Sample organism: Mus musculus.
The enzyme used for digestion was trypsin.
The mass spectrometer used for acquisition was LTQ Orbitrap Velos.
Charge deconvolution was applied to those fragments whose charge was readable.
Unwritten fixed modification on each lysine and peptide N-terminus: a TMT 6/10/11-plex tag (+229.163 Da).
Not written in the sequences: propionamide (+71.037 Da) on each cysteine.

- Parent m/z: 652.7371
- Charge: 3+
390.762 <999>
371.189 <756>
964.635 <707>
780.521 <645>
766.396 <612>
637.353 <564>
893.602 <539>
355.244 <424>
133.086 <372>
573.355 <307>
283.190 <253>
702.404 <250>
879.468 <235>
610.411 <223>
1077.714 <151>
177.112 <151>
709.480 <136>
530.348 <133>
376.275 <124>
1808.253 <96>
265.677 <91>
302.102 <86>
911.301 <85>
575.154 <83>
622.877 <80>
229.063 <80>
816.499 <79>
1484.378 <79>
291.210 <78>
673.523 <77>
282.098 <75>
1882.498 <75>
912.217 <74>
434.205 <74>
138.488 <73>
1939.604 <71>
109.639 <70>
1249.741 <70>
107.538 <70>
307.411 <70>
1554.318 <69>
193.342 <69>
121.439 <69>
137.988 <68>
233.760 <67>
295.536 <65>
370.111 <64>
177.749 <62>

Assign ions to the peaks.
376.28  y1
573.36  y4-64
610.41  b4
637.35  y4
709.48  b5
766.40  y5
780.52  b6
893.60  b7
964.64  b8
1077.71  b9

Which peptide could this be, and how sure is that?
APVLVALALIEGGM(+15.99)K (prob. 0.99)

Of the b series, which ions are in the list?
b4, b5, b6, b7, b8 and b9.